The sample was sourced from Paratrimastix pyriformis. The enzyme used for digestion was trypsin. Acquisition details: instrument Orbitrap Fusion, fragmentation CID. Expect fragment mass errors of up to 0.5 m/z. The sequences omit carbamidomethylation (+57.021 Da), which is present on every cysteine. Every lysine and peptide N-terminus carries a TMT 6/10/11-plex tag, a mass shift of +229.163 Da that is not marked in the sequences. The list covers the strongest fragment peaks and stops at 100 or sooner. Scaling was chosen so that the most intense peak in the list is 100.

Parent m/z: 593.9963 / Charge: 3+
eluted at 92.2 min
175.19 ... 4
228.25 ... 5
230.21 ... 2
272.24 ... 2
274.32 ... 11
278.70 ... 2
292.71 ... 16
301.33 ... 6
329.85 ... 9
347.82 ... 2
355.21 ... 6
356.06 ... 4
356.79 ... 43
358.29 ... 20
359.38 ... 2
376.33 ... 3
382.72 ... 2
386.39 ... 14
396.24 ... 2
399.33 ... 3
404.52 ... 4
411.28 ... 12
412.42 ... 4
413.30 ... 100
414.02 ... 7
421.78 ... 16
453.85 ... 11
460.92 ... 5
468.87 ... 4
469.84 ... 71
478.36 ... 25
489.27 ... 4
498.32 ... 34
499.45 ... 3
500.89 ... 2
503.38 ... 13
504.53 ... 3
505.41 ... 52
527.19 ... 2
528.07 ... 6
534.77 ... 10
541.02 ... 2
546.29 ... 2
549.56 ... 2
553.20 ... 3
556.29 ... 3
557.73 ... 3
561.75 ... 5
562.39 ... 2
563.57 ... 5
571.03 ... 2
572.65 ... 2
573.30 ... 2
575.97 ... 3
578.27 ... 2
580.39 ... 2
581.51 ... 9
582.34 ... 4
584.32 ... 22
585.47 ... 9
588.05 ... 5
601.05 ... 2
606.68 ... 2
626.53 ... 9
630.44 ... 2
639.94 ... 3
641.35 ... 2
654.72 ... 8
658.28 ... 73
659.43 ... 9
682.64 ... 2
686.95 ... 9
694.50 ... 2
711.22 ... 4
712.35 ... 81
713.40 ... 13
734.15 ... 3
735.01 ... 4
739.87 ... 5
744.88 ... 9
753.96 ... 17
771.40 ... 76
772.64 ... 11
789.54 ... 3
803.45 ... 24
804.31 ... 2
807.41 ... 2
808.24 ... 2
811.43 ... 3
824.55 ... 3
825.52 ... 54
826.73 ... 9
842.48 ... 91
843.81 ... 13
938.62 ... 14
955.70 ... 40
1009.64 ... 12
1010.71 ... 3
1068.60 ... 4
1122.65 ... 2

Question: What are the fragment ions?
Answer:
175.19  y1 +R
274.32  y2 +V
411.28  y3 +H
498.32  y4 +S
658.28  y5 +C
329.85  y5^2
771.40  y6 +L
386.39  y6^2
842.48  y7 +A
421.78  y7^2
955.70  y8 +L
478.36  y8^2
1068.60  y9 +L
534.77  y9^2
358.29  b2 +GA
584.32  b4 +PE
292.71  b4^2
825.52  b6 +QL
938.62  b7 +L
469.84  b7^2
1009.64  b8 +A
505.41  b8^2
1122.65  b9 +L
753.96  b12^2 +CSH
803.45  b13^2 +V
641.35  y5-17
744.88  b12-18^2
356.79  b5^2 or y9^3
712.35  b5 or y12^2
359.38  b2 13C
412.42  y3 13C
499.45  y4 13C
585.47  b4 13C
659.43  y5 13C
1010.71  b8 13C

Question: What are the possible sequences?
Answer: GAPEQLLALCSHVR
Confidence in the match: 0.99

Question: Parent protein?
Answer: Ion-transporting P-type ATPase (PAPYR_1106, A0ABQ8UTK7), residues 521 to 534.

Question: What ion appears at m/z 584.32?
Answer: Peak at m/z 584.32, assigned b4: the first 4 residues (GAPE), charge 1+.

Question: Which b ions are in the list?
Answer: b2, b4, b6, b7, b8, b9, b12 and b13.

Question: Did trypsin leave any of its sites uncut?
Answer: No, none.